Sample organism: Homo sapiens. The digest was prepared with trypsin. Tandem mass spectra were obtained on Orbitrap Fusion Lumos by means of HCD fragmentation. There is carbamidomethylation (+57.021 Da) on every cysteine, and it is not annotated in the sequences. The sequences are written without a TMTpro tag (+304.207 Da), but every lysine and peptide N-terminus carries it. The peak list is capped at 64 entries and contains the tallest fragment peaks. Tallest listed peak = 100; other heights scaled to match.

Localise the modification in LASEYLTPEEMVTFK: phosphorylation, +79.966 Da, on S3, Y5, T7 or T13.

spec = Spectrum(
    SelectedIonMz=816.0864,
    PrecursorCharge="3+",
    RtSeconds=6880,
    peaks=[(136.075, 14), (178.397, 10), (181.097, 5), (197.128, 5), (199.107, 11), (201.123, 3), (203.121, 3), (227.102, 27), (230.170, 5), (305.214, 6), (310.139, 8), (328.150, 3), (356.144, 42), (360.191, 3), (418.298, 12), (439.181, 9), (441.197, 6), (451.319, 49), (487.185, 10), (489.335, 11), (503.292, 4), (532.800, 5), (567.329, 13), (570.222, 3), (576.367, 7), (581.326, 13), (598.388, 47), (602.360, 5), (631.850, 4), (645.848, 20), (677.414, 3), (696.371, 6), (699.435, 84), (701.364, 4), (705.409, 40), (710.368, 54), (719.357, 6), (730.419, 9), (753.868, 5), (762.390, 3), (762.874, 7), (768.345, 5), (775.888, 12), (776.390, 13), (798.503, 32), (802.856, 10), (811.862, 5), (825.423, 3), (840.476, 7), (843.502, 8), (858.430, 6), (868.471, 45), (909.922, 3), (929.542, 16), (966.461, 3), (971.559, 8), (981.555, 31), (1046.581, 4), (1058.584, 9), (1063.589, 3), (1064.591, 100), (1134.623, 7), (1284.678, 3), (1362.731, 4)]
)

The evidence from b5 at 868.471 and b6 at 981.555 fits T7 and not Y5. The evidence from b4 at 705.409, b5 at 868.471 and b6 at 981.555 fits T7 and not S3. Putting the modification on T7 matches y3 at 699.435, y4 at 798.503 and y5 at 929.542; putting it on T13 does not. The modification sits at T7, so the peptide is LASEYLT(+79.97)PEEMVTFK.

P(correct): 99%
Labelled peaks: 451.319: y1 +K; 598.388: y2 +F; 699.435: y3 +T; 798.503: y4 +V; 929.542: y5 +M; 1058.584: y6 +E; 1284.678: y8 +PE; 418.298: b1 +L; 489.335: b2 +A; 576.367: b3 +S; 705.409: b4 +E; 868.471: b5 +Y; 981.555: b6 +L; 1064.591: b7-H3PO4; 677.414: a4; 840.476: a5; 199.107: PE-CO internal; 201.123: VT internal; 227.102: PE internal; 356.144: PEE internal; 487.185: PEEM internal; 136.075: Imm-Y; 305.214: cleaved tag